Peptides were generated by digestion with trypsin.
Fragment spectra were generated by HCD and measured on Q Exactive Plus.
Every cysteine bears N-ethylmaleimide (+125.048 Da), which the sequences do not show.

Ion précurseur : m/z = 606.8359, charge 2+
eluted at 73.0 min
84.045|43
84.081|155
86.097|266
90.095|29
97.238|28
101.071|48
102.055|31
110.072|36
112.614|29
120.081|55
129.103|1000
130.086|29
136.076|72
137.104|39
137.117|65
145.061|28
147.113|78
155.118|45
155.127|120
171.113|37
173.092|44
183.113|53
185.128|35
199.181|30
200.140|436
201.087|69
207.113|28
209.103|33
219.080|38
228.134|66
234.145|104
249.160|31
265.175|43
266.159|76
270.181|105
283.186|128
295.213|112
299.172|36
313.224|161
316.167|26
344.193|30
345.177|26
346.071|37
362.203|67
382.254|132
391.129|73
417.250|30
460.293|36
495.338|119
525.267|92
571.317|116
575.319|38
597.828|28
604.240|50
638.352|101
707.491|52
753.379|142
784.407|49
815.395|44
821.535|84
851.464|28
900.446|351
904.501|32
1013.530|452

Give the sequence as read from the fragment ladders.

The precursor at m/z 606.8359 with charge 2+ has a neutral mass of 1211.657 Da.

y series, read from the C-terminus, starting from water plus a proton (19.018):
y1 147.113: +128.095 = K
y2 234.145: +87.032 = S
y3 362.203: +128.058 = Q
y4 525.267: +163.064 = Y
y5 638.352: +113.085 = L/I
y6 753.379: +115.027 = D
y7 900.446: +147.067 = F
y8 1013.530: +113.084 = L/I
Interval from the last y ion to the full peptide (MH+): 199.13 = possibly A + K

The b-ion series, read from the N-terminus, with a start of 1.007 (one proton):
b2 200.140: +199.133 = possibly A + K
b3 313.224: +113.084 = L/I
b4 460.293: +147.069 = F
b5 575.319: +115.026 = D
b7 851.464: +276.145 = possibly L/I + Y
Last b -> MH+ - H2O (whole peptide): 343.19 = an open gap

The steps fix [199.133]LFDLYQSK, where a mass stands for residues that they leave open. Mass does not tell L from I, so L stands for either.

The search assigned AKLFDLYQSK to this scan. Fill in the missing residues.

199.133: AK, 199.132 by calculation
The peptide's calculated mass is 1211.655 Da.

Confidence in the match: 99%
Peak identities:
84.05 → Imm-Q-17
84.08 → Imm-K-17
86.10 → Imm-L/I
101.07 → Imm-Q
120.08 → Imm-F
129.10 → y1-18
130.09 → y1-17
136.08 → Imm-Y
147.11 → y1
183.11 → b2-17
200.14 → b2
234.15 → y2
295.21 → b3-18
313.22 → b3
344.19 → y3-18
345.18 → y3-17
362.20 → y3
460.29 → b4
525.27 → y4
571.32 → y9^2+
575.32 → b5
597.83 → precursor-18^2+
638.35 → y5
753.38 → y6
851.46 → b7
900.45 → y7
1013.53 → y8